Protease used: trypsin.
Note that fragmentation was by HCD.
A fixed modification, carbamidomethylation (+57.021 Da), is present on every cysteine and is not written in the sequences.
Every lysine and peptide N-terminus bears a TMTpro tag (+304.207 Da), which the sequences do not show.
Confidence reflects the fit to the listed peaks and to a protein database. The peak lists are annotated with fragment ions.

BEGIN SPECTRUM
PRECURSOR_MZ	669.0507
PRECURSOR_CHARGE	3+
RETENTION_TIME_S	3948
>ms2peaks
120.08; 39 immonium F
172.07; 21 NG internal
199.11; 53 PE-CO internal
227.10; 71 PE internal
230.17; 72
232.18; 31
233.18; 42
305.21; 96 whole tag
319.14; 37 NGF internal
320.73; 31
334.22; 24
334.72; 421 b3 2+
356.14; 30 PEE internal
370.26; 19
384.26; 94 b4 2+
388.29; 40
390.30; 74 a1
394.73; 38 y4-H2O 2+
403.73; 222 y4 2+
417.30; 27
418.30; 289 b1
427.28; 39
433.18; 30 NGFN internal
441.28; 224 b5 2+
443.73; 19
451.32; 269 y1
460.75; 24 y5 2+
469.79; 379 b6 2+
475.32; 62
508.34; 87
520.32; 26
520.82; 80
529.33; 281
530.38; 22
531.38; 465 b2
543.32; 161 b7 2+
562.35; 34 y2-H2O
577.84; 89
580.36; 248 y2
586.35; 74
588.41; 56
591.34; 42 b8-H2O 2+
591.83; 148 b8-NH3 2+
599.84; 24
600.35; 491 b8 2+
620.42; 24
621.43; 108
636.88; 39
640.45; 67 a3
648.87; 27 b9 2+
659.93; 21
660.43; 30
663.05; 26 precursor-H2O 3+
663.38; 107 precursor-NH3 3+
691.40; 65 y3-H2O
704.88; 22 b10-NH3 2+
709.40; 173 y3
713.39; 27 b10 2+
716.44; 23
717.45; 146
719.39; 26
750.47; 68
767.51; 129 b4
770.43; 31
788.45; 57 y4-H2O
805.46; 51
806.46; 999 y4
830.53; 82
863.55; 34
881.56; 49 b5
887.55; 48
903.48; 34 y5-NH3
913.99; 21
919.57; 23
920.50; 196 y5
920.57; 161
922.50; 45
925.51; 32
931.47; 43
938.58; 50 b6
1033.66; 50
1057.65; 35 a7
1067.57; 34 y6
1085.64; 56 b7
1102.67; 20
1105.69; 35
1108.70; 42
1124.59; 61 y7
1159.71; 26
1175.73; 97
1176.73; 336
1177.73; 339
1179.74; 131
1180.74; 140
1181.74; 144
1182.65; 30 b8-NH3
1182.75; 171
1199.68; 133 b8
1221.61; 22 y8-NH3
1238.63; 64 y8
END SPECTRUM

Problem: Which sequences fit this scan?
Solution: ILHVNGFNPEEK [99%]

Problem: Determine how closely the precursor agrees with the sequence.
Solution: Using the theoretical m/z of 669.0503, one obtains an error of +0.7 ppm.

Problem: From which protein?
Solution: Guanine nucleotide-binding protein G(olf) subunit alpha (Gnal, Q8CGK7), residues 64 to 75.